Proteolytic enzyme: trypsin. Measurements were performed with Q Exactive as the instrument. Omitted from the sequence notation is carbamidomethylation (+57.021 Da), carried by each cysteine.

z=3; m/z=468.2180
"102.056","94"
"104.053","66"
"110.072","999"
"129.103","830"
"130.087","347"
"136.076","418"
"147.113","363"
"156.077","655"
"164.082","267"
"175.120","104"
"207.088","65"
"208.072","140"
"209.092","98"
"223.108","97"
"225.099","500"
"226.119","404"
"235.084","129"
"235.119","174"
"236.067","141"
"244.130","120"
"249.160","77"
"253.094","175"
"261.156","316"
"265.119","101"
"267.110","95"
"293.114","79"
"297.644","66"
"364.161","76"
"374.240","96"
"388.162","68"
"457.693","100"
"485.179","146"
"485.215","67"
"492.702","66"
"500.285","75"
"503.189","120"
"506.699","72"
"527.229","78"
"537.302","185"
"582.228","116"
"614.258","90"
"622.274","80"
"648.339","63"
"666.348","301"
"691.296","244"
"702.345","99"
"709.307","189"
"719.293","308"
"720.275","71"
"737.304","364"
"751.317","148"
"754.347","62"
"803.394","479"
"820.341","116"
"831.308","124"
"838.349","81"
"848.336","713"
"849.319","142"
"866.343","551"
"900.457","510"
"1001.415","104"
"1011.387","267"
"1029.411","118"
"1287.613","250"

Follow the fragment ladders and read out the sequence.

Precursor m/z 468.2180, charge 3+, neutral mass 1401.632 Da.

y series | from C-terminus | start H2O + H+ (19.018):
y1 147.113: +128.095 = K
y2 261.156: +114.043 = N
y3 374.240: +113.084 = L/I
y4 537.302: +163.062 = Y
y5 666.348: +129.046 = E
y7 900.457: +234.109 = a gap (could be A + Y, or F + S, or H + P, in either order)
y? 1287.613: +387.156 = an unassigned stretch
Beyond the last y ion, up to the whole peptide (MH+): 115.03 = perhaps D

The b series goes from the N-terminus, and its starting value is a proton (1.007):
b2 253.094: +252.087 = a gap (could be D + H, in either order)
b4 503.189: +250.095 = a gap (could be S + Y, in either order)
b6 737.304: +234.115 = a gap (could be A + Y, or F + S, or H + P, in either order)
b7 866.343: +129.039 = E
b8 1029.411: +163.068 = Y
(MH+ - H2O) less the final b ion: 355.22 = an unassigned stretch

Given the precursor mass, the b ion at 253.094 and the y ion at 1287.613 break bonds that are 137.06 apart: H

Combined: {115.03}H{250.095}{234.115}EYLNK. These steps give only the mass of each gap. L = Leu or Ile.

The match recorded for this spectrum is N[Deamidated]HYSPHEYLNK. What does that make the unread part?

N[Deamidated] accounts for the 115.03 gap (calc. 115.027).
YS accounts for the 250.095 gap (calc. 250.095).
PH accounts for the 234.115 gap (calc. 234.112).
The peptide's calculated mass is 1401.631 Da.

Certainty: 0.99
Peak annotations: 147.113: y1; 261.156: y2; 374.240: y3; 537.302: y4; 666.348: y5; 900.457: y7; 1287.613: y10; 253.094: b2; 503.189: b4; 737.304: b6; 866.343: b7; 1029.411: b8; 129.103: y1-H2O; 130.087: y1-NH3; 244.130: y2-NH3; 648.339: y5-H2O; 235.084: b2-H2O; 236.067: b2-NH3; 485.179: b4-H2O; 582.228: b5-H2O; 719.293: b6-H2O; 720.275: b6-NH3; 848.336: b7-H2O; 849.319: b7-NH3; 1011.387: b8-H2O; 506.699: b8-NH3^2; 225.099: a2; 388.162: a3; 709.307: a6; 838.349: a7; 1001.415: a8; 235.119: internal-PH; 265.119: internal-EY-CO; 267.110: internal-HE; 293.114: internal-EY; 364.161: internal-PHE; 485.215: internal-HYSP; 527.229: internal-PHEY; 102.056: immonium E; 110.072: immonium H; 136.076: immonium Y